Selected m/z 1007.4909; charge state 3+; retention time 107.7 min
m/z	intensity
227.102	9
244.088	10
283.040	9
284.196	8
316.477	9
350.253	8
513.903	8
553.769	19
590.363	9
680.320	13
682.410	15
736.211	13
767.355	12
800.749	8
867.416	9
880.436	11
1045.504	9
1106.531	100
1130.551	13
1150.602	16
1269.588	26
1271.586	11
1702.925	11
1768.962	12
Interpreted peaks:
y10: 1106.531
y11: 1269.588
y10++: 553.769
b11: 1150.602
b7: 682.410
y6: 680.320
y7: 767.355
y8: 880.436
internal-PE: 227.102
b3: 284.196
Peptide call: AVLPLTSPDQQPSASC(+57.02)VYPEISSTSTER (90%)
Mods: carbamidomethylation on C16
Theoretical neutral mass: 3019.4444 Da
Intensity explained: 62%
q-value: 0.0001
From protein: Vitamin K-dependent gamma-carboxylase (GGCX, A1KXW0)
Position in protein: 333-360
Protein's organism: Sparus aurata
Order not fixed by the main ion series: A1-L3, P4-S7, P8-Q11, P12-V17, P19-E20, S23-R28

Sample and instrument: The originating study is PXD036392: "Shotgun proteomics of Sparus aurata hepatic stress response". The biological source of the sample is Sparus aurata. Label-free shotgun proteomics of gilthead seabream liver to characterise the hepatic stress response. Three separate trials (overcrowding, repeated net handling with air exposure, and hypoxia) each compared a control group with a challenged group in triplicate tanks, with two fish sampled per tank. Sample conditions: material: liver; trial: net handling; time: 45 days. The proteins had been digested by trypsin. The mass spectrometer was Q Exactive.